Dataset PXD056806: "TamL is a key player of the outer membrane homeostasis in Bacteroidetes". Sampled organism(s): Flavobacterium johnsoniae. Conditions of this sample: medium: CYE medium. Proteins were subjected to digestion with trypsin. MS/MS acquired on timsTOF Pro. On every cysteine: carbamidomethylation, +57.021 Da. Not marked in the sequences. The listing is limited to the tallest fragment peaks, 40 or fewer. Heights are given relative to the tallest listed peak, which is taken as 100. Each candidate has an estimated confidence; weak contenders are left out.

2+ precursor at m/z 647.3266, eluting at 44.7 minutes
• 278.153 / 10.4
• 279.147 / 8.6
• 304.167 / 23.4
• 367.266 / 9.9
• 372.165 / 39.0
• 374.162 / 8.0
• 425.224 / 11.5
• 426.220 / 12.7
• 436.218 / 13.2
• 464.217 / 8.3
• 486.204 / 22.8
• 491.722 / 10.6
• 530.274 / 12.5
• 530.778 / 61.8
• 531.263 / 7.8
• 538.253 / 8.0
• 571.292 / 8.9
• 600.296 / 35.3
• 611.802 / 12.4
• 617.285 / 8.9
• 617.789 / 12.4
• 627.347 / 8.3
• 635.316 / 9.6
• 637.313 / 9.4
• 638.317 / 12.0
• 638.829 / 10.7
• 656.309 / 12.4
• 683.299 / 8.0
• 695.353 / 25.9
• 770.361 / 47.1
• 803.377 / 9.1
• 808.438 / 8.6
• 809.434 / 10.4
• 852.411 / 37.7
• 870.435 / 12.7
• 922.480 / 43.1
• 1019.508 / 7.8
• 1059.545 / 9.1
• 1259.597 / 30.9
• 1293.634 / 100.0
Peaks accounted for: 278.15 -> y2 +MK, 425.22 -> y3 +F, 695.35 -> y6 +GNV, 808.44 -> y7 +L, 922.48 -> y8 +N, 1059.55 -> y9 +H, 530.27 -> y9 2+, 611.80 -> y10 2+ +Y, 372.17 -> b3 +AYH, 486.20 -> b4 +N, 656.31 -> b6 +LG, 770.36 -> b7 +N, 852.41 -> b8-NH3, 426.22 -> b8-H2O 2+, 638.32 -> prec-H2O 2+, 1293.63 -> prec
Suggested sequence: AYHNLGNVFMK (prob. 0.99)
Modified residues: none | Formula: C59H88N16O15S | Calculated monoisotopic mass: 1292.6336 Da | Matched intensity: 55% | Bond coverage: 9 of 10 | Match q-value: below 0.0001 | Protein: Tetratricopeptide repeat-containing protein (SAMN05444388_10994, A0A1M5S280) | Protein positions: 94-104 | Taxon: Flavobacterium johnsoniae | Precursor neutral mass: 1292.639 Da | Order not fixed by the main ion series: M10-K11